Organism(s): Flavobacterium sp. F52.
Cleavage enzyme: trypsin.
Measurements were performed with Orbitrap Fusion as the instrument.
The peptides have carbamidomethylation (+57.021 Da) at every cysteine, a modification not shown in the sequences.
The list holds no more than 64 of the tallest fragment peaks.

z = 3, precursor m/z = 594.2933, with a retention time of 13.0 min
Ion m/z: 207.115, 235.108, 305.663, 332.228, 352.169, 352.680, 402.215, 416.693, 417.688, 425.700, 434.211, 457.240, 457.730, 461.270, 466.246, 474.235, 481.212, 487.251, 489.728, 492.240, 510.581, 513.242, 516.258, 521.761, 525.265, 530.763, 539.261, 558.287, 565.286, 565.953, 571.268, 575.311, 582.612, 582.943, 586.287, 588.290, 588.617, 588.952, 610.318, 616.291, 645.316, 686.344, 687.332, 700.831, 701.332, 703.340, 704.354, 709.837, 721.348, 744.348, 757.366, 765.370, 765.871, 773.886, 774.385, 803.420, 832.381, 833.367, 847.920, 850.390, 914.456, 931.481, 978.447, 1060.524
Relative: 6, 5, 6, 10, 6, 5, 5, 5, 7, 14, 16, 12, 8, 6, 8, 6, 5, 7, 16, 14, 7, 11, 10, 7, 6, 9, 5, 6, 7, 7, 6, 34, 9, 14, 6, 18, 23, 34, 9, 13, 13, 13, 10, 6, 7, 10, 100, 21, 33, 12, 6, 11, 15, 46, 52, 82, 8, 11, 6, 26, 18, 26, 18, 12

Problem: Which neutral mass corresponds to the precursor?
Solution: 1779.858 Da, i.e. (m/z − 1.00728) × 3.

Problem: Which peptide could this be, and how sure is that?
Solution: SFKETQEQVENEGKK
Estimated probability: 99%

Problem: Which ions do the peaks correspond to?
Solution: 704.354 [y6], 803.420 [y7], 774.385 [y13^2 M+1], 773.886 [y13^2], 575.311 [y5], 588.952 [p-NH3^3 M+1], 721.348 [b6], 850.390 [b7], 931.481 [y8], 588.617 [p-NH3^3], 709.837 [y12^2], 914.456 [y8-NH3], 978.447 [b8], 588.290 [p-H2O^3], 489.728 [b8^2], 765.871 [y13-NH3^2 M+1], 492.240 [b4], 425.700 [b7^2], 645.316 [y11^2], 686.344 [y6-H2O], 1060.524 [y9], 457.240 [y8-H2O^2], 833.367 [b7-NH3], 765.370 [y13-NH3^2], 332.228 [y3], 703.340 [b6-H2O], 516.258 [y13^3], 687.332 [y6-NH3], 530.763 [y9^2], 832.381 [b7-H2O], 457.730 [y8-NH3^2], 466.246 [y8^2], 701.332 [y12-H2O^2 M+1], 521.761 [y9-H2O^2], 487.251 [int. KETQ], 700.831 [y12-H2O^2], 461.270 [y4], 558.287 [y5-NH3], 352.169 [b6-H2O^2], 474.235 [b4-H2O], 402.215 [y7^2], 416.693 [b7-H2O^2], 481.212 [b8-NH3^2], 539.261 [b9^2], 352.680 [y6^2], 235.108 [b2]